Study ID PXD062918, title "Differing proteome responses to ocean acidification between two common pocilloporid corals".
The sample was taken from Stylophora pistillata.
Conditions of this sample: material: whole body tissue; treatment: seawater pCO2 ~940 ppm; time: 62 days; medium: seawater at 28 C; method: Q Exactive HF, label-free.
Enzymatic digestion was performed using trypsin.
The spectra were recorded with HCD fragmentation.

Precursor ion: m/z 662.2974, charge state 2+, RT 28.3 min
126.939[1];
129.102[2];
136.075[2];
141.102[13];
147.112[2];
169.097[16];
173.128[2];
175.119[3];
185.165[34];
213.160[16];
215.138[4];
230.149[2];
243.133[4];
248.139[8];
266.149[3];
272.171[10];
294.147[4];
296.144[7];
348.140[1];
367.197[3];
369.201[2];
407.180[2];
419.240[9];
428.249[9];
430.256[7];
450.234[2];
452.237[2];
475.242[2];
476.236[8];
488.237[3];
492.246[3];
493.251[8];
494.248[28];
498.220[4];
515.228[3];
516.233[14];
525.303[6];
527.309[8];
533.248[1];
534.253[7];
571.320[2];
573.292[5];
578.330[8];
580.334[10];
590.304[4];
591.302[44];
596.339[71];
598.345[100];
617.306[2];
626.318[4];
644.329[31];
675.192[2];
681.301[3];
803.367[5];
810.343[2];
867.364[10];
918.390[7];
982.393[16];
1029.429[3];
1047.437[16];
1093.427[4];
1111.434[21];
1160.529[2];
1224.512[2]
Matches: {"VLEDGEM[+15.9949]DFPR": "very high"}
Modifications: oxidation on M7; Precursor error: -0.8 ppm; Share of listed intensity explained: 25%; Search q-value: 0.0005; Measured neutral mass: 1322.580 Da; Residues the ladder does not order: M7-D8
Labelled peaks:
126.939[1] = unknown;
129.102[2] = unknown;
136.075[2] = unknown;
141.102[13] = unknown;
147.112[2] = unknown;
169.097[16] = unknown;
173.128[2] = unknown;
175.119[3] = y1;
185.165[34] = a2;
213.160[16] = b2;
215.138[4] = unknown;
230.149[2] = unknown;
243.133[4] = unknown;
248.139[8] = unknown;
266.149[3] = unknown;
272.171[10] = y2;
294.147[4] = unknown;
296.144[7] = unknown;
348.140[1] = unknown;
367.197[3] = unknown;
369.201[2] = unknown;
407.180[2] = unknown;
419.240[9] = y3;
428.249[9] = unknown;
430.256[7] = unknown;
450.234[2] = unknown;
452.237[2] = unknown;
475.242[2] = unknown;
476.236[8] = unknown;
488.237[3] = unknown;
492.246[3] = unknown;
493.251[8] = unknown;
494.248[28] = unknown;
498.220[4] = unknown;
515.228[3] = unknown;
516.233[14] = unknown;
525.303[6] = unknown;
527.309[8] = unknown;
533.248[1] = unknown;
534.253[7] = unknown;
571.320[2] = unknown;
573.292[5] = unknown;
578.330[8] = unknown;
580.334[10] = unknown;
590.304[4] = unknown;
591.302[44] = unknown;
596.339[71] = unknown;
598.345[100] = unknown;
617.306[2] = y5-CH4SO;
626.318[4] = unknown;
644.329[31] = unknown;
675.192[2] = unknown;
681.301[3] = y5;
803.367[5] = y7-CH4SO;
810.343[2] = y6;
867.364[10] = y7;
918.390[7] = y8-CH4SO;
982.393[16] = y8;
1029.429[3] = unknown;
1047.437[16] = y9-CH4SO;
1093.427[4] = y9-H2O;
1111.434[21] = y9;
1160.529[2] = unknown;
1224.512[2] = y10